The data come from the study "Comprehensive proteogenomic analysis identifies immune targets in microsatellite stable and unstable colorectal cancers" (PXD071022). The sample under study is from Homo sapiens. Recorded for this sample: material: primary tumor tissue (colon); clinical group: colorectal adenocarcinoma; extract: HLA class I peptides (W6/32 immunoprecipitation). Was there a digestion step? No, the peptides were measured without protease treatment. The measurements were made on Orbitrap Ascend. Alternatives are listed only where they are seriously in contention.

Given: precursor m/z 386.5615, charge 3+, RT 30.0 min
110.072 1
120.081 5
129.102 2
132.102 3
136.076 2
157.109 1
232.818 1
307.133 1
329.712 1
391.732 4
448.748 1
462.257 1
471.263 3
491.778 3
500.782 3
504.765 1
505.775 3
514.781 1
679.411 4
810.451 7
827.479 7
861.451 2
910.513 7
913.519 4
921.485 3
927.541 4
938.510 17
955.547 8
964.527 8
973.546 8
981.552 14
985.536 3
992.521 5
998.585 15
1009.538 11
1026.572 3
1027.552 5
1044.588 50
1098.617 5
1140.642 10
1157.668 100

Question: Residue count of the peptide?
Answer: 9 residues long.

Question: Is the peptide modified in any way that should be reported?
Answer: No modifications to list.

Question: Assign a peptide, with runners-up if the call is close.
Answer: {"RRQVRMQAL": "very high, 99%"}

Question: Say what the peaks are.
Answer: 132.102 -> y1, 157.109 -> b2^2, 827.479 -> b6, 1026.572 -> b8, 679.411 -> b5-NH3, 810.451 -> b6-NH3, 938.510 -> b7-NH3, 998.585 -> a8, 1157.668 -> parent

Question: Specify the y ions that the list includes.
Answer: y1.